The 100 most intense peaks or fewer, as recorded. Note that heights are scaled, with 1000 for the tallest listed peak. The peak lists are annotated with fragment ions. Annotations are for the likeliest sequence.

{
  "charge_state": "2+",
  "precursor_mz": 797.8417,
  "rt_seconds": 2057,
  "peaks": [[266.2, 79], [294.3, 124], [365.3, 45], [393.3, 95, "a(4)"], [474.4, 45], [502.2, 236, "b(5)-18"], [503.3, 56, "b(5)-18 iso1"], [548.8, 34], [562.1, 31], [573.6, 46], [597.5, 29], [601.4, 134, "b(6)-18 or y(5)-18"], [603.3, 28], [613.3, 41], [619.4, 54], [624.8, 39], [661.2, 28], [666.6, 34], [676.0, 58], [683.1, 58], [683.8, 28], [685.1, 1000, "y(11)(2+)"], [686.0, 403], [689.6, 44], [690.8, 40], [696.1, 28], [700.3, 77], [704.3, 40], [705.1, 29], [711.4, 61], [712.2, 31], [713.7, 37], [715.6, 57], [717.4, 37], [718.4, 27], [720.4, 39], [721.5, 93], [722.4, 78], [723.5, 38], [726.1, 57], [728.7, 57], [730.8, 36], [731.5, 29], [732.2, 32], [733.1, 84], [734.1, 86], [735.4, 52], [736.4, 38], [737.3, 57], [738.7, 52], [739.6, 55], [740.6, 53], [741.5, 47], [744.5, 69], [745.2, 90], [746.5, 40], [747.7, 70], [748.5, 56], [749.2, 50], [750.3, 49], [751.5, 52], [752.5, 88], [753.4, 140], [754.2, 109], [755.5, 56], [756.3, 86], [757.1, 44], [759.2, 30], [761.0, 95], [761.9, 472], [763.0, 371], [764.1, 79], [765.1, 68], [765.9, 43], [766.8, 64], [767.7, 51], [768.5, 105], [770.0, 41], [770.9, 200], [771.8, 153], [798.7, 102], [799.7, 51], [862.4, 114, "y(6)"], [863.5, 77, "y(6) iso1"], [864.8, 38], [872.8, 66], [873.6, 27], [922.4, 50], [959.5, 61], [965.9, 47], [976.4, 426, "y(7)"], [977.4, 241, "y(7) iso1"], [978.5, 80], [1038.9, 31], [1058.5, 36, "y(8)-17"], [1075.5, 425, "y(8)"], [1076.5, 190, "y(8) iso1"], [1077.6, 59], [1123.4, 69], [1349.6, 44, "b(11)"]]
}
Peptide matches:
1) EPPPVVNY[Phospho]EEDAR 99%
PTMs: phosphorylation on Y8 | Elemental formula: C66H100N17O27P | Calculated monoisotopic mass: 1593.6712 Da | Precursor mass error: -1.5 ppm | Bond coverage: 5 of 12 | Source protein: Tyrosine-protein kinase Fer (FER, P16591) | Position in protein: 395-407 | Precursor neutral mass: 1593.669 Da | Order not shown by the fragments: E1-P2, P3-V5, Y8-D11, A12-R13

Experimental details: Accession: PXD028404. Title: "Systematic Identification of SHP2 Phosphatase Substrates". Sample origin: Homo sapiens. Sample details: strain: HEK293 SHP2 knockout; material: cells; genotype: SHP2 C459S/D425A substrate-trapping mutant; treatment: EGF; extract: global, PT66 phosphotyrosine antibody and PolyMAC enrichment. Digestion: trypsin. Data were collected with CID fragmentation on LTQ Orbitrap Velos. Fragments were measured at unit resolution, so match them within 0.5 m/z.